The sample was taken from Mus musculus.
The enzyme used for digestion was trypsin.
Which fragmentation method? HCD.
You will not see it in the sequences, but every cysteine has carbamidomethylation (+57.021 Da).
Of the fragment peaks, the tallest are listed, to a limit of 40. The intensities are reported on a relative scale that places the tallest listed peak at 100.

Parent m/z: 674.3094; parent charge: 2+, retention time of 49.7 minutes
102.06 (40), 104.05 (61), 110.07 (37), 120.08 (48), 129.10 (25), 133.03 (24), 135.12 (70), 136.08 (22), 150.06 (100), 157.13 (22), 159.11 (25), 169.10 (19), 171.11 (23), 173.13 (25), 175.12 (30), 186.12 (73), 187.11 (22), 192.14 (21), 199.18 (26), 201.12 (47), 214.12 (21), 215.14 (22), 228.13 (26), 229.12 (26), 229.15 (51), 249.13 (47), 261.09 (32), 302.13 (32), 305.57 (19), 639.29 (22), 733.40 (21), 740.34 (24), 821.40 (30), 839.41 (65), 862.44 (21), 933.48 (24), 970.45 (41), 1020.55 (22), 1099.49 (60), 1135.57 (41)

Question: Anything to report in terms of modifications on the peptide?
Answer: No.

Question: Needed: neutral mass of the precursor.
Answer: Take the m/z, subtract 1.00728, multiply what remains by 2, and you get 1346.604 Da.

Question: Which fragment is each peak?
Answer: 102.06 immonium E; 104.05 immonium M; 110.07 immonium H; 150.06 y1; 157.13 a2; 249.13 y2; 639.29 b6; 740.34 b7; 821.40 b8-18; 839.41 b8; 970.45 b9; 1099.49 b10

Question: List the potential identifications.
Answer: {"ALGMHETVMEVM": 0.99}

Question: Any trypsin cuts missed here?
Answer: None.